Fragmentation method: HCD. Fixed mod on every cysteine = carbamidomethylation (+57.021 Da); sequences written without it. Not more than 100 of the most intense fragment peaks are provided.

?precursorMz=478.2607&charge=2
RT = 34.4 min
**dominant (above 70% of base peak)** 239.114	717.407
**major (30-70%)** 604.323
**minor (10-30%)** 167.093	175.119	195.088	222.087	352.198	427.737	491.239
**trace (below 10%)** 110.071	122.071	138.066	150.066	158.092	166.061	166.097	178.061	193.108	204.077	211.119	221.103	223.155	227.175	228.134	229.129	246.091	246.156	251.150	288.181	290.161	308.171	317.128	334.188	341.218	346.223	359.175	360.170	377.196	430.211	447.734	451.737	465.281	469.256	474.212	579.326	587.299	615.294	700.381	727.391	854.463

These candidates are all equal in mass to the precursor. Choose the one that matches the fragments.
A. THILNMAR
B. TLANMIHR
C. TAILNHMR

The answer is A, THILNMAR. Matched ions (b and y): 12 for A, 3 for B and 3 for C.

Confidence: 0.99
Explained peaks:
y1	175.119
y2	246.156
y3	377.196
y4	491.239
y5	604.323
y6	717.407
y7	854.463
y7(2+)	427.737
b2	239.114
b3	352.198
b4	465.281
b5	579.326
y1-NH3	158.092
y2-NH3	229.129
y3-NH3	360.170
y4-NH3	474.212
y5-NH3	587.299
y6-NH3	700.381
b2-H2O	221.103
b3-H2O	334.188
a2	211.119
p-H2O(2+)	469.256
internal-HI-CO	223.155
internal-IL	227.175
internal-LN	228.134
internal-NM	246.091
internal-HI	251.150
internal-NMA	317.128
internal-ILN	341.218
internal-LNM	359.175
internal-LNMA	430.211
imm. H	110.071